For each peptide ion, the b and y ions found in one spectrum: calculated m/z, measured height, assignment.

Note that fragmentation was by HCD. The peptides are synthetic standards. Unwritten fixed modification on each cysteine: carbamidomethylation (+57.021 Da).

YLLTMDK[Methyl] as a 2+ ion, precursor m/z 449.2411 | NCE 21
161.13 1 y1
277.15 40 b2
311.17 2 y5^2+
390.24 3 b3
407.20 4 y3
508.24 22 y4
621.33 100 y5
622.33 19 b5
734.41 13 y6

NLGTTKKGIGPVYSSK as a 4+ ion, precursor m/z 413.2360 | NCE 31
147.11 23 y1
228.13 2 b2
234.14 37 y2
242.62 9 y4^2+
285.16 2 b3
321.18 63 y3
340.68 9 y6^2+
356.55 2 b11^3+
369.20 3 y7^2+
372.22 1 b7^2+
400.73 5 b8^2+
422.25 1 y12^3+
457.28 5 b9^2+
474.94 3 y14^3+
484.24 100 y4
485.79 14 b10^2+
518.30 2 y10^2+
534.31 2 b11^2+
582.34 1 y11^2+
583.31 22 y5
583.85 1 b12^2+
680.36 8 y6
683.39 1 y13^2+
711.90 2 y14^2+
737.38 13 y7
743.44 5 b7
800.46 15 b8
907.49 3 y9
913.55 2 b9
970.57 3 b10
1035.58 1 y10

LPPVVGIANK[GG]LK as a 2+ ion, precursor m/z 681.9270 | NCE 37
147.11 23 y1
211.14 41 b2
260.20 6 y2
308.20 11 b3
407.27 10 b4
478.80 4 y8^2+
502.33 18 y3
506.33 5 b5
563.36 7 b6
576.86 19 y10^2+
616.38 28 y4
625.39 97 y11^2+
687.41 42 y5
800.50 12 y6
857.52 70 y7
956.59 66 y8
1055.66 20 y9
1103.66 3 b10
1152.71 100 y10

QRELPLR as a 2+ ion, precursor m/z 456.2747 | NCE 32
175.12 100 y1
264.15 5 b4^2+
285.17 10 b2
288.20 4 y2
312.68 21 b5^2+
385.26 66 y3
392.25 10 y6^2+
414.21 17 b3
498.34 30 y4
527.29 54 b4
624.35 6 b5
627.38 45 y5
737.43 48 b6

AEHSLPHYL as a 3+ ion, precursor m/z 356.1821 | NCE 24
132.10 19 y1
201.09 3 b2
213.09 4 b4^2+
265.14 14 y4^2+
269.63 2 b5^2+
295.17 16 y2
338.15 13 b3
386.69 30 b7^2+
425.18 18 b4
432.22 15 y3
433.73 14 y7^2+
468.22 6 b8^2+
498.25 37 y8^2+
529.28 100 y4
538.26 6 b5
635.31 6 b6
642.36 4 y5
729.39 11 y6
772.37 6 b7

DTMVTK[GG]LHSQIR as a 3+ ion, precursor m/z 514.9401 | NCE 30
175.12 7 y1
217.08 24 b2
288.20 2 y2
320.68 2 y5^2+
348.12 6 b3
377.22 2 y6^2+
416.26 3 y3
447.19 2 b4
498.29 18 y7^2+
503.29 18 y4
548.81 100 y8^2+
598.35 94 y9^2+
640.35 27 y5
663.87 75 y10^2+
714.39 2 y11^2+
753.44 21 y6
995.57 3 y7
1096.62 4 y8

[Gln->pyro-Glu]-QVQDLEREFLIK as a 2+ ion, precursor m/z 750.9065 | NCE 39
147.11 92 y1
211.11 18 b2
260.20 44 y2
339.17 34 b3
373.28 6 y3
426.71 5 b7^2+
454.19 53 b4
520.35 3 y4
524.31 6 y8^2+
567.28 19 b5
696.32 5 b6
805.49 7 y6
852.42 28 b7
934.54 11 y7
981.46 82 b8
1047.62 9 y8
1128.53 100 b9
1162.65 13 y9
1241.62 82 b10
1290.71 3 y10
1354.70 12 b11

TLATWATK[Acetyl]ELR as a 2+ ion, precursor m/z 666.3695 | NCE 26
175.12 9 y1
215.14 77 b2
286.18 35 b3
288.20 9 y2
387.22 22 b4
417.25 12 y3
473.26 18 y7^2+
523.79 11 y8^2+
559.30 10 y9^2+
573.30 5 b5
587.35 16 y4
615.85 2 y10^2+
644.34 4 b6
688.40 54 y5
759.44 100 y6
945.52 85 y7
1044.54 2 b9
1046.56 68 y8
1117.60 95 y9

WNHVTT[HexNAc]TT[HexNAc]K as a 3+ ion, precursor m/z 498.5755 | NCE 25
147.11 13 y1
301.13 74 b2
438.19 100 b3
451.24 45 y2
537.26 78 b4
638.30 44 b5

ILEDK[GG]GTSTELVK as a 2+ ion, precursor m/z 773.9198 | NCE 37
147.11 74 y1
227.18 57 b2
246.18 39 y2
359.27 20 y3
471.24 8 b4
488.31 9 y4
589.36 10 y5
676.39 26 y6
777.44 30 y7
834.46 100 y8
1076.59 21 y9
1191.62 19 y10
1320.66 31 y11